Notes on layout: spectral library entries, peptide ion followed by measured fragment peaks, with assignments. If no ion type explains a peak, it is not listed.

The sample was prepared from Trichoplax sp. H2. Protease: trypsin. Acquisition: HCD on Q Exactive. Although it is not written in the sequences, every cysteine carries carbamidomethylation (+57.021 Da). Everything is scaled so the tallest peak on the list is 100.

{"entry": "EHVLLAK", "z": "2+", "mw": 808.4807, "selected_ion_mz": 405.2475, "x": [72.081, 84.045, 84.081, 86.097, 102.055, 110.072, 129.102, 130.086, 147.113, 201.122, 213.160, 218.150, 249.098, 267.108, 326.245, 331.233, 340.725, 348.167, 366.177, 396.244, 444.318, 461.250, 479.259, 543.385], "intensity": [22, 16, 67, 100, 12, 23, 73, 47, 61, 4, 13, 30, 57, 26, 4, 18, 31, 35, 13, 18, 20, 20, 4, 15], "annotation": ["imm(V)", "imm(E-H2O)", "imm(K-NH3)", "imm(L/I)", "a1", "imm(H)", "y1-H2O", "y1-NH3", "y1", "y2-NH3", "int. VL", "y2", "b2-H2O", "b2", "int. VLL", "y3", "y6^2", "b3-H2O", "b3", "prec-H2O^2", "y4", "b4-H2O", "b4", "y5"]}
Assignment confidence: confident, 99%

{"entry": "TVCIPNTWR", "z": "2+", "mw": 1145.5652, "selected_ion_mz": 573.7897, "x": [86.097, 133.043, 173.128, 175.118, 183.113, 201.123, 246.127, 274.121, 337.173, 361.154, 656.313, 673.341, 786.425, 946.453], "intensity": [73, 29, 100, 8, 6, 31, 30, 8, 5, 18, 5, 76, 13, 25], "annotation": ["imm(L/I)", "imm(C(cam))", "a2", "y1", "b2-H2O", "b2", "int. CI-CO", "int. CI", "y5^2", "b3", "y5-NH3", "y5", "y6", "y7"]}
Assignment confidence: confident, 99%

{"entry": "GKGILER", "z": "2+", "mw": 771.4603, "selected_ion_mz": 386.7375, "x": [84.045, 84.081, 86.097, 112.087, 158.093, 168.113, 169.097, 175.119, 186.123, 225.135, 287.136, 349.714, 358.226, 400.218, 417.245, 530.328, 587.350], "intensity": [5, 96, 68, 5, 6, 6, 36, 53, 78, 5, 5, 6, 13, 5, 36, 6, 100], "annotation": ["imm(E-H2O)", "imm(K-NH3)", "imm(L/I)", "imm(R-NH3)", "y1-NH3", "b2-H2O", "b2-NH3", "y1", "b2", "b3-H2O", "y2-NH3", "y6-NH3^2", "y6^2", "y3-NH3", "y3", "y4", "y5"]}
Assignment confidence: confident, 99%